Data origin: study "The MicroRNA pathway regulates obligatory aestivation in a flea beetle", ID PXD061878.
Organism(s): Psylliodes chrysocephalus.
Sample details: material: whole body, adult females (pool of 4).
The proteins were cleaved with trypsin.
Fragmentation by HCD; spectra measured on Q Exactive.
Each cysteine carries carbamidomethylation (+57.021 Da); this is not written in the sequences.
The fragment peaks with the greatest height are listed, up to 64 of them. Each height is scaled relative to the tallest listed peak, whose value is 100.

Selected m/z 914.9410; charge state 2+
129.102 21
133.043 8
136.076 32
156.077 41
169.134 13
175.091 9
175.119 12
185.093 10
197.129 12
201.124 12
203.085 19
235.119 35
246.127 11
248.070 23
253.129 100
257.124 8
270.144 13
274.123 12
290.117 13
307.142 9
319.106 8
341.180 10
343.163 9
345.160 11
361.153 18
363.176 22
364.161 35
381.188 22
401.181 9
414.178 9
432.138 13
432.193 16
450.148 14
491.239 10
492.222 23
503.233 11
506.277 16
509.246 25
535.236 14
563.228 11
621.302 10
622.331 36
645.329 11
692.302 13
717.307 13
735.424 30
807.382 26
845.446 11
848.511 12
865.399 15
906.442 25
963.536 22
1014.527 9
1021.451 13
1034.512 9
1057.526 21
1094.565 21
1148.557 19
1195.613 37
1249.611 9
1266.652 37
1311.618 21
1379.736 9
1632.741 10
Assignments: 136.076 immonium Y; 169.134 a2+; 175.119 y1+; 197.129 b2+; 401.181 internal VWD; 506.277 y4+; 509.246 y8-NH3++; 621.302 y5+; 807.382 y6+; 865.399 y14++; 906.442 y7+; 1034.512 y8+; 1148.557 y9+; 1311.618 y10+; 1632.741 y13+
Best candidate: VPSSFYNQVWDVMTR
Estimated probability: 99%
Explained intensity: 22%
Bonds covered: 10 of 14
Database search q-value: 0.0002
From protein: Phosphorylase b kinase regulatory subunit (PSYICH_LOCUS8431, A0A9P0D2N4)
Residues whose order the peaks leave open: S3-F5, V12-T14